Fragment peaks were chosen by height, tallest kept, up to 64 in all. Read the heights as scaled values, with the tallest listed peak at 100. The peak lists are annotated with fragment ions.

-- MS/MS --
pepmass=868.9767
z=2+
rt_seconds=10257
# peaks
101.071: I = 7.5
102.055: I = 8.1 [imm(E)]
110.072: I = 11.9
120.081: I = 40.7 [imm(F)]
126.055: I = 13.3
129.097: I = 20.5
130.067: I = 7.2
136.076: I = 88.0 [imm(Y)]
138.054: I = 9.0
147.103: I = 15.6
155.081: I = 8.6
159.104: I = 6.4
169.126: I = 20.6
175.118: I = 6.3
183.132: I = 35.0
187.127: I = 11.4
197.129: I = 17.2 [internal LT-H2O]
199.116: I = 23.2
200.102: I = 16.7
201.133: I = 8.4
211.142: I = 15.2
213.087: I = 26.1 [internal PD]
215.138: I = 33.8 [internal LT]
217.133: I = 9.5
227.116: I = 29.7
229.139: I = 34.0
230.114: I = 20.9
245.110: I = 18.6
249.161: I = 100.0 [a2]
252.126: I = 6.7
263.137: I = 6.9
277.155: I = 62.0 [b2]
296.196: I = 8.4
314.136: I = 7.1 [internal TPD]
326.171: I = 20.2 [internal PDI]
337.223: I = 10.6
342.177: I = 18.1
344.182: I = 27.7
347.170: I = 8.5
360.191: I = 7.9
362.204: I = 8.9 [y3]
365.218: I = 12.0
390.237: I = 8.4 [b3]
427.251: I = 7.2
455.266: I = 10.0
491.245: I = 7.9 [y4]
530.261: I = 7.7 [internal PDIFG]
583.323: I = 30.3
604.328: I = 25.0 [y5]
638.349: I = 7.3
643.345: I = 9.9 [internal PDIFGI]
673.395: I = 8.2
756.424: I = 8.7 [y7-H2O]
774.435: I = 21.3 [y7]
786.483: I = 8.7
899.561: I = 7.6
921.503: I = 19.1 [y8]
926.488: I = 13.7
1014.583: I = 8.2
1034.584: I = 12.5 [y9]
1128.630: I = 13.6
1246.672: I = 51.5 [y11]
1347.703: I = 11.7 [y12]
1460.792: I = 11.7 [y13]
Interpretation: YILTPDIFGILENTK
P(correct): 99%
Runners-up: none
PTMs: none
Molecular formula: C82H129N17O24
Precursor error: -0.5 ppm
Explained intensity: 52%
Taxon: Campylobacter jejuni
Stretches of unproven order: Y1-I2, P5-D6, G9-I10, N13-K15

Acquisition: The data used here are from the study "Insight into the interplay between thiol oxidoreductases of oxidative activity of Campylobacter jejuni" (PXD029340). Species: Campylobacter jejuni subsp. jejuni 81116. Sample conditions: strain: 81116; genome: CP000814; material: cells; extract: periplasmic proteins (osmotic shock, TCA precipitation); medium: BHI with 5% fetal bovine serum; time: 16-18 h; setting: microaerobic, 37 °C. Protease used: trypsin. The peptides were measured on Q Exactive.